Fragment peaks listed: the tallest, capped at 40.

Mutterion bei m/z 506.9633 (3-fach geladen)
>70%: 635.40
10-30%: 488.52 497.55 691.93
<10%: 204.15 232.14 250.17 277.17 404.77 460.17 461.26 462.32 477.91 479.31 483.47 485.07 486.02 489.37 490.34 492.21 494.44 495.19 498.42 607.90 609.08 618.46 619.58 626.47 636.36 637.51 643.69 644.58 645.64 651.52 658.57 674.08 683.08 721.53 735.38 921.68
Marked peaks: {"635.40": "y10 2+", "691.93": "y11 2+", "462.32": "b4", "626.47": "y10-H2O 2+"}
Sequences that fit: {"K[Label:13C(6)15N(2)]IPDK[Label:13C(6)15N(2)]FYQQLSK[Label:13C(6)15N(2)]": 0.98}
Modified residues: a heavy SILAC label on K1, a heavy SILAC label on K5 and a heavy SILAC label on K12 | Molecular formula: C52[13C]18H111N11[15N]6O19 | Error: +0.8 ppm | Bond coverage: 3 of 11 | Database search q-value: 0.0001 | Protein match: D-isomer specific 2-hydroxyacid dehydrogenase (NWMN_0801, A0A0H3KBQ5) | Protein positions: 9-20 | Measured neutral mass: 1517.868 Da | Order taken from the database: P3-D4, K5-K12

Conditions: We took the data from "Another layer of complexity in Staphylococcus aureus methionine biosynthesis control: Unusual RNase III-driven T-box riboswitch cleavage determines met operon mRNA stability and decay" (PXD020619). Sample source (organism): Staphylococcus aureus subsp. aureus str. Newman. Proteolysis: trypsin. Ions fragmented via CID. Fragments were measured at unit resolution, so match them within 0.5 m/z.